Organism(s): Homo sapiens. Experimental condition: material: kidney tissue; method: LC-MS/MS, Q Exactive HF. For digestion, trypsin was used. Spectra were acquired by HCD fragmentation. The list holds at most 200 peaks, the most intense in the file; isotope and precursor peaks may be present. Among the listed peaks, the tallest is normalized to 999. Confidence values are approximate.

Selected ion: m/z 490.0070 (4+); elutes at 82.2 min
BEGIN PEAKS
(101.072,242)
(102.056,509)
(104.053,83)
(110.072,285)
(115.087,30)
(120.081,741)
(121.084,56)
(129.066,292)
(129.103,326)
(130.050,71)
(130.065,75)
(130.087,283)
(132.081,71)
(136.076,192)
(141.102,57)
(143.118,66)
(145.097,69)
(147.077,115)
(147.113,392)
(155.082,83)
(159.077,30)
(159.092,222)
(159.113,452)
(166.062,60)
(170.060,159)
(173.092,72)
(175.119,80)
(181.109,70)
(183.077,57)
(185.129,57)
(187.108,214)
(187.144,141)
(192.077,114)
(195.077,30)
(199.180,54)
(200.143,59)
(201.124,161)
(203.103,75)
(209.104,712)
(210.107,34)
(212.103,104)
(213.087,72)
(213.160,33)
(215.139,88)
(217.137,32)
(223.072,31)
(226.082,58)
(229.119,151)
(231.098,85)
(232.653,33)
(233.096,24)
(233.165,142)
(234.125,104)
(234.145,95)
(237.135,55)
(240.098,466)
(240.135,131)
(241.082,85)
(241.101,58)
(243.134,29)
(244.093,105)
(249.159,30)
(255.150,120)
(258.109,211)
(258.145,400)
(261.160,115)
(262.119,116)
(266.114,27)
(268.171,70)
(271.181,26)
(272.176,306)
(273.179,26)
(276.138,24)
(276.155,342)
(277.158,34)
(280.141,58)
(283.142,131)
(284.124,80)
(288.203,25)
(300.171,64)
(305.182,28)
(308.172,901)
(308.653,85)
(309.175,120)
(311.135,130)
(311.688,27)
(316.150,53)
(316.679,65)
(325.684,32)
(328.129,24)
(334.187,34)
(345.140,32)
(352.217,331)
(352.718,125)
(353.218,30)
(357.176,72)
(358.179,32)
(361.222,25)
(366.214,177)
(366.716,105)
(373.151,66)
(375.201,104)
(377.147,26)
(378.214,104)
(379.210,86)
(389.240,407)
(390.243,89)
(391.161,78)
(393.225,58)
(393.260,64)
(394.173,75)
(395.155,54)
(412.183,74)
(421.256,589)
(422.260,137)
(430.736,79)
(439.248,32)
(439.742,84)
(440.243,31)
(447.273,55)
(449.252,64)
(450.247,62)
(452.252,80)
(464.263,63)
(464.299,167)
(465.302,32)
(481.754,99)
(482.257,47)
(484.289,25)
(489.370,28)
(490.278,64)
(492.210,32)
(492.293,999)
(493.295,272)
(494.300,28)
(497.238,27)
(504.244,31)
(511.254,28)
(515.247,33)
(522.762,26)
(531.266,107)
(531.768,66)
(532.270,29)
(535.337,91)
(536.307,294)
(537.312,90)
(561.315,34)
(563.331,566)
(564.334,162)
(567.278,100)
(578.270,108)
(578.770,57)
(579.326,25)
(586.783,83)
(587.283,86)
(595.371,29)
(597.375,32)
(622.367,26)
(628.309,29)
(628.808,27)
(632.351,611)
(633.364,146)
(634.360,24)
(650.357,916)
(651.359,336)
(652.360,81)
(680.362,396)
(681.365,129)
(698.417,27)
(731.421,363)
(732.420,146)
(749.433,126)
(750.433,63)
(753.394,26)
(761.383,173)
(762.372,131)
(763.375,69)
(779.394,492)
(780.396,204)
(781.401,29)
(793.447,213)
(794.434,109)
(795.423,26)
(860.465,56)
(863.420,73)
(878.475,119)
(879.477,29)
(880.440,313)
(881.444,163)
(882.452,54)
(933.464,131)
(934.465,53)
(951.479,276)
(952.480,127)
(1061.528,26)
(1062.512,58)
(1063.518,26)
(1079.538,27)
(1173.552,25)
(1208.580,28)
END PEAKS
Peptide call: AHVLAASVEQATQN[+0.9840]FLEK
Probability: 0.85
Alternative assignments: AHVLAASVEQATENFLEK (0.10)
Modified residues: deamidation on N14
Molecular formula: C86H137N23O29
Share of listed intensity explained: 70%
Cleavages seen: 15 of 17
Residues the ladder does not order: A1-H2, Q13-N14
Peak labels (first sequence): y1 at 147.113, y2 at 276.155, y3 at 389.240, y4 at 536.307, y6 at 779.394, y7 at 880.440, y8 at 951.479, y9 at 1079.538, y10 at 1208.580, b2 at 209.104, b3 at 308.172, b4 at 421.256, b5 at 492.293, b6 at 563.331, b7 at 650.357, b7^2+ at 325.684, b8 at 749.433, b9 at 878.475, b9^2+ at 439.742, y1-H2O at 129.103, y1-NH3 at 130.087, y2-H2O at 258.145, y6-H2O at 761.383, y6-NH3 at 762.372, y7-NH3 at 863.420, y8-H2O at 933.464, y9-H2O at 1061.528, y9-NH3 at 1062.512, y9-H2O^2+ at 531.266, b7-H2O at 632.351, b7-H2O^2+ at 316.679, b8-H2O at 731.421, b8-H2O^2+ at 366.214, b9-H2O at 860.465, b9-H2O^2+ at 430.736, a2 at 181.109, a4 at 393.260, a5 at 464.299, a6 at 535.337, a7 at 622.367, internal AT-CO at 145.097, internal AT-H2O at 155.082, internal AS at 159.077, internal SV-CO at 159.113, internal AT at 173.092, internal LA at 185.129, internal SV at 187.108, internal VE-CO at 201.124, internal VL at 213.160, internal LE-CO at 215.139, internal VE at 229.119, internal FL-CO at 233.165, internal HV at 237.135, internal EQ-H2O at 240.098, internal LE at 243.134, internal QN[+0.9840] at 244.093, internal EQ at 258.109, internal FL at 261.160, internal SVE at 316.150, internal TQN[+0.9840] at 345.140, internal VEQ at 357.176, internal QN[+0.9840]F at 391.161, internal TQN[+0.9840]F at 492.210, internal QN[+0.9840]FL at 504.244, imm Q at 101.072, imm E at 102.056, imm H at 110.072, imm F at 120.081, imm F isotope at 121.084, b2 isotope at 210.107, internal EQ-H2O isotope at 241.101, y2 isotope at 277.158, b3 isotope at 309.175, internal VEQ isotope at 358.179, b8-H2O^2+ isotope at 366.716, y3 isotope at 390.243, b4 isotope at 422.260, b9^2+ isotope at 440.243, a5 isotope at 465.302, b5 isotope at 493.295, b5 2nd isotope at 494.300, y9-H2O^2+ isotope at 531.768, y9-H2O^2+ 2nd isotope at 532.270, y4 isotope at 537.312, b6 isotope at 564.334, b7 isotope at 651.359, b7 2nd isotope at 652.360, b8-H2O isotope at 732.420, b8 isotope at 750.433, y6-NH3 isotope at 763.375, y6 isotope at 780.396, y6 2nd isotope at 781.401, b9 isotope at 879.477, y7 isotope at 881.444, y7 2nd isotope at 882.452, y8-H2O isotope at 934.465, y8 isotope at 952.480, y9-NH3 isotope at 1063.518